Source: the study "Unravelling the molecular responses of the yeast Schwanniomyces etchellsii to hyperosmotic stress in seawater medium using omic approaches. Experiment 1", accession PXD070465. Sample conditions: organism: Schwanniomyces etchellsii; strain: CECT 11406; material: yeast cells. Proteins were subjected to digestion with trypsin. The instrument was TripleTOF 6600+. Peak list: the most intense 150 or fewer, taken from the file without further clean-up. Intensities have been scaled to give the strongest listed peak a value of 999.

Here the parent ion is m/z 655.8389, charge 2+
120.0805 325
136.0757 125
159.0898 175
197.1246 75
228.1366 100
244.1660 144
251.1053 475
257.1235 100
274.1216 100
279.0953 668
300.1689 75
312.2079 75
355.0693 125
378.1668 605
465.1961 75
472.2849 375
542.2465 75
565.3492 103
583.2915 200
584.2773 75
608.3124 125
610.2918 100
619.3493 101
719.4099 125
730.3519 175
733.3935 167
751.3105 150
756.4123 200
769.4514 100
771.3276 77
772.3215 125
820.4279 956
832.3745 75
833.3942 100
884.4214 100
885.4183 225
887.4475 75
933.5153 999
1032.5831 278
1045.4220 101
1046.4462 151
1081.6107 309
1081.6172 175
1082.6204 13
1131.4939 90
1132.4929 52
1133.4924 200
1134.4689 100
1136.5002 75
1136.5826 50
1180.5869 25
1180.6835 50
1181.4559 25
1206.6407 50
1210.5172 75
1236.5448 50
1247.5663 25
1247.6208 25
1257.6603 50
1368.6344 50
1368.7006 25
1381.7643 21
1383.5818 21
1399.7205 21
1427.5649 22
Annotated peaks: 472.28 is y4 | 619.35 is y5 | 733.39 is y6 | 820.43 is y7 | 933.52 is y8 | 1032.58 is y9 | 279.10 is b2 | 378.17 is b3 | 1136.58 is b10 | 251.11 is a2 | 120.08 is immonium F | 136.08 is immonium Y
Sequences that fit:
1. DYVLSNFPSLR, confident, 99%
Modifications: none | Formula: C60H91N15O18 | Calculated mass: 1309.6667 Da | Explained intensity: 50%